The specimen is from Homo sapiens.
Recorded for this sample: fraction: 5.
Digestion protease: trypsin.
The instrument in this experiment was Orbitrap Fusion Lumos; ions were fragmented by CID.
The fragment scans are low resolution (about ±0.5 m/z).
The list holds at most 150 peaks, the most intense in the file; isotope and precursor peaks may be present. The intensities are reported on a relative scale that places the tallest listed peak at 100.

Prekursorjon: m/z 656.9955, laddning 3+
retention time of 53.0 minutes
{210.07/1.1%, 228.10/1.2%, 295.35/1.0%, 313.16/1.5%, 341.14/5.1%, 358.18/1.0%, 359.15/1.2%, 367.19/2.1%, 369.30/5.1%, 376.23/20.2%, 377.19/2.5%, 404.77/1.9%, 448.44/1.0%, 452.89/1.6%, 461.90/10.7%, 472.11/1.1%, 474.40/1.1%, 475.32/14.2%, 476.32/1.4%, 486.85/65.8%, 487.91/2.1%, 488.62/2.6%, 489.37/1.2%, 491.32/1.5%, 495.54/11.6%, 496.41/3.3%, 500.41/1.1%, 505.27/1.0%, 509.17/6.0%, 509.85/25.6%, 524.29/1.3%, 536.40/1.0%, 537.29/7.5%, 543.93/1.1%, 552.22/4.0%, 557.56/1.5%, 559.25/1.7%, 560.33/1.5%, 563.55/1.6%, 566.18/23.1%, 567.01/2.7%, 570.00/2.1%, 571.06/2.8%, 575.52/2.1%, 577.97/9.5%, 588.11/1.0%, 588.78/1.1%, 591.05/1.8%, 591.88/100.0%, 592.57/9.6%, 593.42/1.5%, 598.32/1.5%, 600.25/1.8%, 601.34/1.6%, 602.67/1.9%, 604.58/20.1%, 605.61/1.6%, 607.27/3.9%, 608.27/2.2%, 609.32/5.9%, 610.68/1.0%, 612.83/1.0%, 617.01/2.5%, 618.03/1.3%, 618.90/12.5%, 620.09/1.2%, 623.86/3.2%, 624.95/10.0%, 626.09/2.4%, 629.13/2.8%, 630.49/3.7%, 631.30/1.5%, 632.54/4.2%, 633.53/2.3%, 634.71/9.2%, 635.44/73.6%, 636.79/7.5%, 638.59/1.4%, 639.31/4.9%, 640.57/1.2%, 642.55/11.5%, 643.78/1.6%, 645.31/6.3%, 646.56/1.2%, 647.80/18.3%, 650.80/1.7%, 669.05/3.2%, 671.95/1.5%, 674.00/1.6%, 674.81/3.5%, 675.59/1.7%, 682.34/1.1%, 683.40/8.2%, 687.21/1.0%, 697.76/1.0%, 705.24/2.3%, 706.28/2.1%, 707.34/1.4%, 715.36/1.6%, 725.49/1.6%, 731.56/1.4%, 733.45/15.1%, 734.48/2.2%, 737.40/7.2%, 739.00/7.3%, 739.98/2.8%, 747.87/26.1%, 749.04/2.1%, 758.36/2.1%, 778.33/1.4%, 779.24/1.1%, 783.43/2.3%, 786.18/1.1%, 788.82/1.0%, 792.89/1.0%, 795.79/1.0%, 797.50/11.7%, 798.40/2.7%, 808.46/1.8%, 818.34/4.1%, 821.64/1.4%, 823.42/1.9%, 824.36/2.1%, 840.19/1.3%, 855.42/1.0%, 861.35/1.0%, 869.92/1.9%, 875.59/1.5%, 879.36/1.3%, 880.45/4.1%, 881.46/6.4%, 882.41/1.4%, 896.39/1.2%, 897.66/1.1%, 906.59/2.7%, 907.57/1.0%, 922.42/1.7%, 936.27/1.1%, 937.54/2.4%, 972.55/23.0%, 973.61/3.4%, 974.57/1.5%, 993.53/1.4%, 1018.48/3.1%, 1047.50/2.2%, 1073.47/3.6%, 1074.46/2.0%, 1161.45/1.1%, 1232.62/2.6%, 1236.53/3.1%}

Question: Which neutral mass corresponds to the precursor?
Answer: (m/z − 1.00728) × 3 = 1967.965 Da.

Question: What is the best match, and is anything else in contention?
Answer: (tmt)-HELQANC(triox)YEEVK(tmt) - 90%

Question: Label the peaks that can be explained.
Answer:
| m/z | ion |
|---|---|
| 367.19 | b1 |
| 376.23 | y1 |
| 377.19 | y1 iso1 |
| 461.90 | b6++ |
| 475.32 | y2 |
| 476.32 | y2 iso1 |
| 537.29 | b7++ |
| 604.58 | y3 |
| 605.61 | y3 iso1 |
| 609.32 | b3 |
| 617.01 | y8++ |
| 618.90 | b8++ |
| 683.40 | b9++ |
| 733.45 | y4 |
| 734.48 | y4 iso1 |
| 747.87 | b10++ |
| 797.50 | b11++ |
| 1047.50 | y6 |
| 1073.47 | b7 |
| 1074.46 | b7 iso1 |
| 1232.62 | y8 |
| 1236.53 | b8 |

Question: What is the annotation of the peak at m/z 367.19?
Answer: For m/z 367.19, the assignment is b1: the first residue (H), charge 1+.

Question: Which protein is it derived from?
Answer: Cofilin-1 (CFL1, P23528), residues 133 to 144.